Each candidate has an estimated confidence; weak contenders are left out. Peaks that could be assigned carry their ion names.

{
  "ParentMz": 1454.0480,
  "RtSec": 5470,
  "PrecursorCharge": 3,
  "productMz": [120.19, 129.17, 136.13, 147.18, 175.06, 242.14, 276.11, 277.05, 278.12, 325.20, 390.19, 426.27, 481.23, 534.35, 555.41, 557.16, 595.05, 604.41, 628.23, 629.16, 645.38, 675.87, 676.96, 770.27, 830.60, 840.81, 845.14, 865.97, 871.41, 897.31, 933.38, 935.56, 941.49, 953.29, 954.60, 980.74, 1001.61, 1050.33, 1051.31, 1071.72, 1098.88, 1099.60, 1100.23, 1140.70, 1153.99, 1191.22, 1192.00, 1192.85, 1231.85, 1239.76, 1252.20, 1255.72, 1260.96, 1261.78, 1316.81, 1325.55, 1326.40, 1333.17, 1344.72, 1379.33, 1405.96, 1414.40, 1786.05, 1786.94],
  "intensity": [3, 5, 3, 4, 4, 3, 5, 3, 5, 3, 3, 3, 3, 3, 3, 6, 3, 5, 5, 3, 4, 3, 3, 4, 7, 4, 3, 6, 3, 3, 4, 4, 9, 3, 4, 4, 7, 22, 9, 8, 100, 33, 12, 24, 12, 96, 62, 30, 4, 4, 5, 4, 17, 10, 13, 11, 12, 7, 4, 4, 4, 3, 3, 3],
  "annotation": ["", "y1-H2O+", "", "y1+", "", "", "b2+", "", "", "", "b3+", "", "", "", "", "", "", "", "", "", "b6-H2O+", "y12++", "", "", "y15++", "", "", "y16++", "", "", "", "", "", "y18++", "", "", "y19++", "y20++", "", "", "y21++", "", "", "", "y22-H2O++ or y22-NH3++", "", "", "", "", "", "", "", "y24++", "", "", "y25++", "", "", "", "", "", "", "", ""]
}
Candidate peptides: {"FQNSSVEDDDDVVFIEPVQPPPSSAPLVADQRPITFTSSK isolated at M+1": "80%", "FQNSSVEDDDDVVFIEPVQ(+0.98)PPPSSAPLVADQRPITFTSSK": "5%"}
Protein: Zinc finger MYM-type protein 2 (Zmym2, Q9CU65)
Location: 49-88
Observed mass: 4359.122 Da (M+1 peak)

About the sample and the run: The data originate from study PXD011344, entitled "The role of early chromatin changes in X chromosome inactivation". The sample material stems from Mus musculus. Protein cleavage by trypsin. Instrument = Orbitrap Fusion; fragmentation = HCD. Expect fragment mass errors of up to 0.5 m/z.